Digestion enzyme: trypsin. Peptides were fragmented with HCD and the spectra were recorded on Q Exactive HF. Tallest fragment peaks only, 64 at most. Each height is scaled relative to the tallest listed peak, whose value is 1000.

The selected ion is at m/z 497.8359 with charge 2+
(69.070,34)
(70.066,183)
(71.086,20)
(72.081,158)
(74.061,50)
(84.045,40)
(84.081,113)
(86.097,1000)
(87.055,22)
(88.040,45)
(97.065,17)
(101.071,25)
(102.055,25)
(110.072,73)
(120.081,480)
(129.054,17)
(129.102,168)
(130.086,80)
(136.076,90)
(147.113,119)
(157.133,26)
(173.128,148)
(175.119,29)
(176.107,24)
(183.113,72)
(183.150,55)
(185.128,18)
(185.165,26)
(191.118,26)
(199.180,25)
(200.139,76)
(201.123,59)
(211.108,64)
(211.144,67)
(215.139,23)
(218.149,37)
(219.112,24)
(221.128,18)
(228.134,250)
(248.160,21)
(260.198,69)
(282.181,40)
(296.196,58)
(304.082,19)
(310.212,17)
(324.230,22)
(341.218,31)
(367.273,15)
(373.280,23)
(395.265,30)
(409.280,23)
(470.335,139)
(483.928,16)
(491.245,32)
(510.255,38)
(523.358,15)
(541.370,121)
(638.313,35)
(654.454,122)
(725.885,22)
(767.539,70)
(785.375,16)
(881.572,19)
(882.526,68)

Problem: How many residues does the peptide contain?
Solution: Number of residues: 9.

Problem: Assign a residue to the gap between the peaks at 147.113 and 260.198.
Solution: A difference of 113.085 is observed; it matches leucine or isoleucine (L/I), residue mass 113.084.

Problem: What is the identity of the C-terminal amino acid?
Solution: K, that is, lysine.

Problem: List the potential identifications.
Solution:
1. INILAPIIK - 0.99

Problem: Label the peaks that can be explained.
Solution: 70.07: imm P, 84.08: imm K-NH3, 86.10: imm L/I, 87.06: imm N, 129.10: y1-H2O, 130.09: y1-NH3, 147.11: y1, 157.13: internal LA-CO, 183.15: internal PI-CO, 185.13: internal LA, 200.14: a2, 211.11: b2-NH3, 211.14: internal PI, 228.13: b2, 260.20: y2, 282.18: internal LAP, 324.23: internal PII, 341.22: b3, 373.28: y3, 395.27: internal ILAP, 470.34: y4, 541.37: y5, 654.45: y6, 767.54: y7

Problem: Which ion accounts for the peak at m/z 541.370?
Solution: The m/z 541.370 peak is y5, meaning the last 5 residues (APIIK), charge 1+.

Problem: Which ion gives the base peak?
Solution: The identity of the m/z 86.097 peak is imm L/I: the immonium ion of leucine or isoleucine.

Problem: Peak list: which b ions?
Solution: b2 and b3.